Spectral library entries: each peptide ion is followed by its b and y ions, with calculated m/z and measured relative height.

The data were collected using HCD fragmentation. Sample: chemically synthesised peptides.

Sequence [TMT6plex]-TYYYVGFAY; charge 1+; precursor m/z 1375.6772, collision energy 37
182.081,0.01 y1
253.118,0.01 y2
331.218,0.53 b1
494.281,0.87 b2
657.345,1.00 b3
820.408,0.44 b4
919.476,0.10 b5
976.498,0.11 b6
1123.566,0.01 b7

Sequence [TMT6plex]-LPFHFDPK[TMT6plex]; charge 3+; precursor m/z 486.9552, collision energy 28
237.168,0.07 y2++
343.254,0.05 b1
362.721,0.57 b4++
376.276,0.05 y1
436.255,0.16 b5++
436.745,0.12 y5++
440.307,0.01 b2
473.328,0.95 y2
493.768,1.00 b6++
558.806,0.02 y7++
587.375,0.38 b3
588.355,0.25 y3
724.434,0.06 b4
735.424,0.12 y4

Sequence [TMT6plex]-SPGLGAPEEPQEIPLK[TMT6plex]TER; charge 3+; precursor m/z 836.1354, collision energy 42
175.119,0.34 y1
304.162,0.06 y2
317.202,1.00 b1
381.737,0.02 y4++
405.209,0.09 y3
471.276,0.36 b3
486.806,0.20 y6++
543.348,0.09 y7++
584.361,0.25 b4
607.869,0.01 y8++
641.382,0.73 b5
671.898,0.03 y9++
712.419,0.74 b6
720.425,0.16 y10++
762.467,0.04 y4
784.946,0.02 y11++
809.472,0.01 b7
875.551,0.03 y5
897.994,0.02 y13++
938.514,0.12 b8
972.604,0.43 y6
1067.557,0.10 b9
1085.688,0.10 y7
1214.731,0.07 y8
1342.789,0.03 y9
1439.842,0.12 y10

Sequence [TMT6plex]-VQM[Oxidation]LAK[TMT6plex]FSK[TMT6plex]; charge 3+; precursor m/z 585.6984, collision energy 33
329.239,1.00 b1
376.276,0.50 y1
457.297,0.40 b2
463.308,0.40 y2
484.321,0.40 y4++
519.839,0.40 y5++
573.359,0.30 b6++
576.381,0.60 y6++
610.376,0.50 y3
646.894,0.20 b7++
649.899,0.20 y7++
713.928,0.40 y8++

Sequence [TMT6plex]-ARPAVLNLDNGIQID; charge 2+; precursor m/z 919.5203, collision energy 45
134.045,0.18 y1
247.129,0.03 y2
301.207,0.30 b1
457.308,0.19 b2
476.301,0.59 b7++
532.843,0.09 b8++
554.361,0.11 b3
590.356,1.00 b9++
625.398,0.08 b4
647.377,0.37 b10++
675.888,0.21 b11++
724.467,0.15 b5
837.551,0.13 b6
951.594,0.30 b7
1179.705,0.38 b9
1293.748,0.04 b10
1350.769,0.12 b11

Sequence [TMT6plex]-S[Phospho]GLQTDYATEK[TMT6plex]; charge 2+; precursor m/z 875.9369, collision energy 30
376.276,0.94 y1
397.169,0.70 b1
454.190,0.06 b2
505.318,0.39 y2
567.274,0.37 b3
606.366,0.53 y3
677.403,0.44 y4
840.466,1.00 y5
911.407,0.38 b6
955.493,0.28 y6
1056.541,0.34 y7
1074.471,0.07 b7
1145.508,0.06 b8
1184.600,0.18 y8
1354.705,0.23 y10

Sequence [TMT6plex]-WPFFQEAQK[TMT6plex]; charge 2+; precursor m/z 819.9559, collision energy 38
376.276,0.48 y1
416.250,1.00 b1
504.334,0.31 y2
575.371,0.36 y3
660.371,0.10 b3
704.414,0.30 y4
807.439,0.09 b4
832.473,0.19 y5
935.498,0.08 b5
979.541,0.27 y6
1064.540,0.12 b6
1126.609,0.11 y7
1223.662,0.91 y8

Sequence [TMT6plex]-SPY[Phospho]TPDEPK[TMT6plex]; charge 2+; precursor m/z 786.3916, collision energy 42
317.202,0.79 b1
376.276,0.21 y1
407.729,0.01 y5++
414.255,0.01 b2
473.328,1.00 y2
602.371,0.26 y3
628.294,0.01 y8++
657.285,0.06 b3
717.398,0.04 y4
758.332,0.05 b4
814.451,0.24 y5
915.498,0.04 y6
970.412,0.07 b6
1099.455,0.04 b7
1255.581,0.03 y8

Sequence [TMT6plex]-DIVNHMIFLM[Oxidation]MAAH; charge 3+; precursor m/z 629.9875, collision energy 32
156.077,0.73 y1
227.114,0.15 y2
298.151,0.05 y3
345.197,0.03 b1
404.729,1.00 b5++
429.191,0.04 y4
458.281,0.06 b2
470.250,0.50 b6++
526.792,0.27 b7++
557.350,0.10 b3
576.227,0.05 y5
600.326,0.25 b8++
656.868,0.10 b9++
671.393,0.59 b4
689.311,0.07 y6
730.386,0.19 b10++
772.383,0.09 y13++
795.906,0.05 b11++
808.451,0.11 b5
831.424,0.05 b12++
836.379,0.15 y7
939.492,0.03 b6
949.463,0.14 y8
1052.576,0.04 b7
1080.504,0.04 y9

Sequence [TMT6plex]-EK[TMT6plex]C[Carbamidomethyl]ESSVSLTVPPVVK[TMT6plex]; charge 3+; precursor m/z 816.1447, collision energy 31
336.236,0.06 y4++
376.276,0.13 y1
384.763,0.47 y5++
475.344,0.10 y2
503.276,0.02 b4++
574.413,0.05 y3
590.308,0.08 b6++
639.842,0.13 b7++
671.465,0.20 y4
683.358,0.29 b8++
739.900,0.22 b9++
768.518,1.00 y5
790.424,0.57 b10++
839.958,0.19 b11++
867.586,0.05 y6
968.634,0.06 y7
1168.750,0.03 y9
1579.840,0.07 b10
1678.909,0.07 b11

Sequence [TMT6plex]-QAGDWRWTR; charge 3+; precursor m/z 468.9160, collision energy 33
175.119,0.07 y1
276.167,0.02 y2
309.677,0.01 y4++
358.229,0.07 b1
402.717,1.00 y5++
429.266,0.03 b2
462.246,0.07 y3
472.251,0.02 b6++
486.287,0.03 b3
601.314,0.58 b4
615.815,0.01 b8++
787.394,0.02 b5

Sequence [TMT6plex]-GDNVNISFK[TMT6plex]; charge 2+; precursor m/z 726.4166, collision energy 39
287.192,0.13 b1
376.276,0.64 y1
402.219,1.00 b2
516.262,0.52 b3
523.344,0.37 y2
610.376,0.75 y3
615.330,0.40 b4
723.460,0.25 y4
729.373,0.90 b5
837.503,0.36 y5
842.457,0.45 b6
929.489,0.25 b7
936.572,0.09 y6
1050.615,0.29 y7
1076.557,0.09 b8
1165.641,0.06 y8

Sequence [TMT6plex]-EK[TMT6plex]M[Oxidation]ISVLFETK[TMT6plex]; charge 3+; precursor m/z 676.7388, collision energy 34
358.739,0.06 b2++
359.213,0.06 b1
376.276,0.27 y1
377.221,0.02 y4++
432.257,0.12 b3++
477.323,0.63 y2
488.799,0.22 b4++
532.315,0.52 b5++
581.849,0.75 b6++
638.391,1.00 b7++
711.925,0.31 b8++
753.434,0.89 y4
776.446,0.20 b9++
826.970,0.05 b10++
835.502,0.04 y10++
866.518,0.43 y5
965.587,0.10 y6
1052.619,0.14 y7
1165.703,0.02 y8

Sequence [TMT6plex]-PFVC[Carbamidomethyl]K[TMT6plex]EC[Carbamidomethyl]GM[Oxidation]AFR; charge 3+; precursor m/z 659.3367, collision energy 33
175.119,1.00 y1
322.187,0.14 y2
327.223,0.02 b1
393.224,0.21 y3
474.291,0.25 b2
545.828,0.33 b5++
573.360,0.25 b3
597.281,0.04 y5
610.349,0.78 b6++
622.310,0.04 y8++
690.364,0.17 b7++
702.325,0.11 y9++
718.875,0.42 b8++
733.390,0.05 b4
751.859,0.09 y10++
757.312,0.06 y6
792.393,0.20 b9++
825.394,0.05 y11++
827.911,0.25 b10++
901.446,0.18 b11++